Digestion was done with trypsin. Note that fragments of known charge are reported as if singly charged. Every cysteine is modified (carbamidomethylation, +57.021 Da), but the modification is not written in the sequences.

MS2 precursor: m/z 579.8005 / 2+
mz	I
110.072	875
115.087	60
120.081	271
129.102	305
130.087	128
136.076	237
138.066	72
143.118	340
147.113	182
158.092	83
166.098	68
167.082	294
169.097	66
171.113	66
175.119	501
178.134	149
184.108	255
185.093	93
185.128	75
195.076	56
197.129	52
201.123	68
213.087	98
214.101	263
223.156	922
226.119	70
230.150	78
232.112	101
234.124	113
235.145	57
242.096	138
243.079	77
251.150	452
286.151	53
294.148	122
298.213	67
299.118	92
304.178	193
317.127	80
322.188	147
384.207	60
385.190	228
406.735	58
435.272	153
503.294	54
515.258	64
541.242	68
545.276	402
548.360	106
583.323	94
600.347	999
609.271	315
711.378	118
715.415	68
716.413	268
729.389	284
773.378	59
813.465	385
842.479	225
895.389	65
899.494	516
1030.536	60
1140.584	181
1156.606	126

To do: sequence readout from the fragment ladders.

The neutral mass is 1157.586 Da for the 2+ precursor at m/z 579.8005.

From the C-terminus, the y series, with water plus one proton (19.018) as its origin:
y1 175.119: +156.101 = R
y ion 503.294: +328.175 = a stretch that the mass alone does not identify
y ion 600.347: +97.053 = P
y ion 729.389: +129.042 = E
y ion 842.479: +113.090 = L/I
y ion 899.494: +57.015 = G
y ion 1030.536: +131.042 = M
Intact peptide (MH+) less the final y ion: 128.06 = Q

Reading, N- to C-terminus: QMGLEP<gap 328.175>R (unresolved stretches are given as masses). Leu and Ile weigh the same, so both are written L.

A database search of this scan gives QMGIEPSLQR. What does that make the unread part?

SLQ accounts for the 328.175 gap (calc. 328.175).
Calculated mass 1157.586 Da; observed 1157.586 Da.

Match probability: 0.99
Identified fragments:
mz,ion
158.092,y1-17
175.119,y1
232.112,a2
242.096,b2-18
243.079,b2-17
286.151,y2-17
299.118,b3-18
317.127,b3
503.294,y4
541.242,b5-18
583.323,y5-17
600.347,y5
711.378,y6-18
729.389,y6
842.479,y7
899.494,y8
1030.536,y9